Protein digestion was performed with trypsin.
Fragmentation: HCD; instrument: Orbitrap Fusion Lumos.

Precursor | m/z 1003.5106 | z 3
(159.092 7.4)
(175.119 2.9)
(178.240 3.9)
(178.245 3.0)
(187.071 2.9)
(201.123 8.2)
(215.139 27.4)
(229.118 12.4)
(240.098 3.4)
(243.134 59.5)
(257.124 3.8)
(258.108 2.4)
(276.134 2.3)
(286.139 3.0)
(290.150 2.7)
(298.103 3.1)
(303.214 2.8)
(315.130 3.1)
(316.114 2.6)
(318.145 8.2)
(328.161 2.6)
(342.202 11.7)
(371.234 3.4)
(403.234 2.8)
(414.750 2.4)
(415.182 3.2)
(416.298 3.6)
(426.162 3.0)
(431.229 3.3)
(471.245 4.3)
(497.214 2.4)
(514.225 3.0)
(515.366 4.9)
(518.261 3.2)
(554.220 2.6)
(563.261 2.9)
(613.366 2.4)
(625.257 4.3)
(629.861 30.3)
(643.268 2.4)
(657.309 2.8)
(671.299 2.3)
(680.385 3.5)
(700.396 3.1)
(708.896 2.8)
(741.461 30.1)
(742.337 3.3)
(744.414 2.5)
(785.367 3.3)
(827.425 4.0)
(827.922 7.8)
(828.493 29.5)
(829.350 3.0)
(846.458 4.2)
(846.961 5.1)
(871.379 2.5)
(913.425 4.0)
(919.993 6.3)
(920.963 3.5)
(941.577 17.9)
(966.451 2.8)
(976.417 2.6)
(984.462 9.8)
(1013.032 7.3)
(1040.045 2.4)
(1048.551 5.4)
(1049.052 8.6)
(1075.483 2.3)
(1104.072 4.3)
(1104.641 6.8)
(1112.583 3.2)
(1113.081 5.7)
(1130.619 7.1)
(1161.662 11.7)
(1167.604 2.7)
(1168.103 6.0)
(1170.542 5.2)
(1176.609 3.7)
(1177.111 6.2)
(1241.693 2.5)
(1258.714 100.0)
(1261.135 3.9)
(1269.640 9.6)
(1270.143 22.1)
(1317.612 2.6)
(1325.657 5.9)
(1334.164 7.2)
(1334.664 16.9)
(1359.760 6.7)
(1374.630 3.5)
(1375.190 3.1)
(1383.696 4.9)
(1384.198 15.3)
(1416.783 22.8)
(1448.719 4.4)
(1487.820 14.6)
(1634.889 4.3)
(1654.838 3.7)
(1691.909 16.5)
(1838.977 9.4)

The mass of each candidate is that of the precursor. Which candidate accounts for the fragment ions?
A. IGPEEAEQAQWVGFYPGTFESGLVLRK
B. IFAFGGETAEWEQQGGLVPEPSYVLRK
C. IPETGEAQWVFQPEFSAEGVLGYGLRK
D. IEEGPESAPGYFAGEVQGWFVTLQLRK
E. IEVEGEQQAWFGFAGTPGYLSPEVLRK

Answer: E
b and y ions matched in the spectrum: 3 for A, 3 for B, 2 for C, 5 for D and 40 for E.

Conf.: 99%
Peak labels: 159.092 = immonium W, 187.071 = EG internal, 201.123 = LS internal, 215.139 = a2, 229.118 = EV internal, 240.098 = EQ-H2O internal, 243.134 = b2, 257.124 = QQ internal, 258.108 = EQ internal, 276.134 = GFA internal, 286.139 = VEG internal, 298.103 = EGE-H2O internal, 303.214 = y2, 315.130 = GEQ internal, 316.114 = EGE internal, 318.145 = PGY internal, 328.161 = QQA internal, 342.202 = b3, 371.234 = y6++, 414.750 = y7++, 415.182 = EVEG internal, 416.298 = y3, 431.229 = PGYL internal, 471.245 = b4, 515.366 = y4, 518.261 = PGYLS internal, 629.861 = y11++, 657.309 = b6, 680.385 = y12++, 708.896 = y13++, 741.461 = y6, 744.414 = y14++, 785.367 = b7, 828.493 = y7, 846.458 = y16++, 846.961 = y16++ isotope, 913.425 = b8, 919.993 = y17++, 941.577 = y8, 966.451 = b9-H2O, 984.462 = b9, 1013.032 = y18++, 1040.045 = y19-NH3++, 1048.551 = y19++, 1049.052 = y19++ isotope, 1104.072 = y20-NH3++, 1104.641 = y9, 1112.583 = y20++, 1113.081 = y20++ isotope, 1161.662 = y10, 1167.604 = y21-H2O++, 1168.103 = y21-NH3++, 1170.542 = b10, 1176.609 = y21++, 1177.111 = y21++ isotope, 1241.693 = y11-NH3, 1258.714 = y11, 1261.135 = y23-NH3++, 1269.640 = y23++, 1270.143 = y23++ isotope, 1317.612 = b11, 1325.657 = y24-NH3++, 1334.164 = y24++, 1334.664 = y24++ isotope, 1359.760 = y12, 1374.630 = b12, 1375.190 = y25-NH3++, 1383.696 = y25++, 1384.198 = y25++ isotope, 1416.783 = y13, 1487.820 = y14, 1634.889 = y15, 1691.909 = y16, 1838.977 = y17